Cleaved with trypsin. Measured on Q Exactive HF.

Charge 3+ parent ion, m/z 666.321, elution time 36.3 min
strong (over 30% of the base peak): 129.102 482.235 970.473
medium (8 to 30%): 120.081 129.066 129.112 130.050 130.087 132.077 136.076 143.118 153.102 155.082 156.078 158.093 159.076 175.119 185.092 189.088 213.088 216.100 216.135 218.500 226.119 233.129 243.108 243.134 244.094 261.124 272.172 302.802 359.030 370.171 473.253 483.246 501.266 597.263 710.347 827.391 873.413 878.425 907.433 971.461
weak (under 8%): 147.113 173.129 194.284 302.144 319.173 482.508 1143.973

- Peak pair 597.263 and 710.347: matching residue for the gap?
  Gap 113.084: leucine or isoleucine (L/I), residue mass 113.084.

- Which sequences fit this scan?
  GGQTSQRPSQPYIDYGSR
Assignment confidence: almost certain

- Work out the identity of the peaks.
  482.24 y4, 970.47 y8, 136.08 Y immonium, 175.12 y1, 597.26 y5, 710.35 y6, 873.41 y7, 158.09 y1-NH3, 243.11 b3, 129.11 R immonium, 319.17 y3, 302.14 y3-NH3

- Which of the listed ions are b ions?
  b3.

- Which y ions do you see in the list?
  y1, y3, y4, y5, y6, y7 and y8.